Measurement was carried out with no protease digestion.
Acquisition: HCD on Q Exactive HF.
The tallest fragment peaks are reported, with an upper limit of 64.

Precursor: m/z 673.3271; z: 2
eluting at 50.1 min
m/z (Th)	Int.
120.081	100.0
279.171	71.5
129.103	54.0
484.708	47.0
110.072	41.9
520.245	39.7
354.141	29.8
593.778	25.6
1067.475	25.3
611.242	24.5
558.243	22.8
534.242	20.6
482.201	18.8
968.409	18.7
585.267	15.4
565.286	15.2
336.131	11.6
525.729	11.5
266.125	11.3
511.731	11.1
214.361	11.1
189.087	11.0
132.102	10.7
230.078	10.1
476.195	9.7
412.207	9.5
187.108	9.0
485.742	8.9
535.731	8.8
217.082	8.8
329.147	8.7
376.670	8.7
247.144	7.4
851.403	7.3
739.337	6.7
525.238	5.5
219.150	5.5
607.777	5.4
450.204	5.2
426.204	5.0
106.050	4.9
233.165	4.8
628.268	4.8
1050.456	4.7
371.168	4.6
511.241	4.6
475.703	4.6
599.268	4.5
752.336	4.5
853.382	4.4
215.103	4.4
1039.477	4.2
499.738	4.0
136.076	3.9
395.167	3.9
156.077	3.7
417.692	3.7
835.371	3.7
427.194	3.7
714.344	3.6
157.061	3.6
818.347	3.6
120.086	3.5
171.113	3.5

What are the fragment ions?
132.102  y1
279.171  y2
565.286  y9^2
217.082  b2
354.141  b3
482.201  b4
611.242  b5
739.337  b6
853.382  b7
427.194  b7^2
968.409  b8
484.708  b8^2
1067.475  b9
534.242  b9^2
607.777  b10^2
336.131  b3-18
835.371  b7-18
475.703  b8-18^2
476.195  b8-17^2
1050.456  b9-17
525.238  b9-18^2
525.729  b9-17^2
599.268  b10-17^2
189.087  a2
1039.477  a9
187.108  internal DV-28
215.103  internal DV
219.150  internal VF-28
230.078  internal ND
247.144  internal VF
266.125  internal HQ
329.147  internal NDV
395.167  internal EHQ
110.072  H immonium
120.081  F immonium

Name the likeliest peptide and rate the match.
SEHQEKNDVFL, confident

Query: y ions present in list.
y1, y2 and y9.

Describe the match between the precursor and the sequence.
From the calculated m/z, 673.3228, an error of +6.4 ppm follows.

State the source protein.
Zinc finger protein 770 (ZNF770, Q6IQ21), residues 614 to 624.